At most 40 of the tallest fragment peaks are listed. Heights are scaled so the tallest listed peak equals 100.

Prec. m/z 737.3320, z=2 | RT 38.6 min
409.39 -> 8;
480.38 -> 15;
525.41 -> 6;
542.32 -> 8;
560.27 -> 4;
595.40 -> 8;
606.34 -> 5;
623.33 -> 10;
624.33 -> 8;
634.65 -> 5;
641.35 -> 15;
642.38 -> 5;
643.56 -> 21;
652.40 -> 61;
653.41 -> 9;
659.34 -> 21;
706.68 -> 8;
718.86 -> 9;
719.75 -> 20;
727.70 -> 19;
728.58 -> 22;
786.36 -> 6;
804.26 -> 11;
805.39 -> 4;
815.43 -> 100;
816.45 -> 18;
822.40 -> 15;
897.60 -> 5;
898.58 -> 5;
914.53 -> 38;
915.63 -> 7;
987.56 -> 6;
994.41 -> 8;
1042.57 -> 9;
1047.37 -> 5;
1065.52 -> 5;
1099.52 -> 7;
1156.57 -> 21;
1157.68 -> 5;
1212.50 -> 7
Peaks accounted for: {"y7+": 815.43, "y6+": 652.40, "y8+": 914.53, "precursor-H2O++": 728.58, "b7+": 659.34, "y11+": 1156.57, "y12++": 643.56, "y7+ M+1": 816.45, "y4+": 480.38, "b7-H2O+": 641.35, "b8+": 822.40, "y6+ M+1": 653.41, "y9+": 1042.57, "y5+": 595.40, "b6-H2O+": 542.32, "y3+": 409.39, "b10+": 994.41, "b12+": 1212.50, "y10+": 1099.52, "y8+ M+1": 915.63, "y11+ M+1": 1157.68, "b11+": 1065.52, "b11-H2O+": 1047.37, "y8-NH3+": 897.60, "b6+": 560.27}
Match: TSEGGQVYGDAFSR
Chance of being right: 99%
PTMs: none
Molecular formula: C62H92N18O24
Monoisotopic mass: 1472.6532 Da
Intensity explained: 77%
Cleavages seen: 11 of 13
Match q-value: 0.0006
Precursor neutral mass: 1472.649 Da

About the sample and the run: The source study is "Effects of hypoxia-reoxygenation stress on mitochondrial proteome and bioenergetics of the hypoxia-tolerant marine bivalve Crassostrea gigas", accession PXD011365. This sample is of Magallana gigas origin. The study asks how hypoxia-reoxygenation stress changes mitochondrial function and the mitochondrial proteome and phosphoproteome of the hypoxia-tolerant Pacific oyster. Gill mitochondria from oysters exposed to normoxia (control), 24 h hypoxia, or hypoxia followed by 1 h reoxygenation were analysed. Total mitochondrial proteome (n=3 per condition) and phosphoprotein-enriched fractions (n=5 per condition) were measured. Sample details: material: gill mitochondria. Enzyme: trypsin. Fragmentation | CID. The fragment scans are low resolution (about ±0.5 m/z).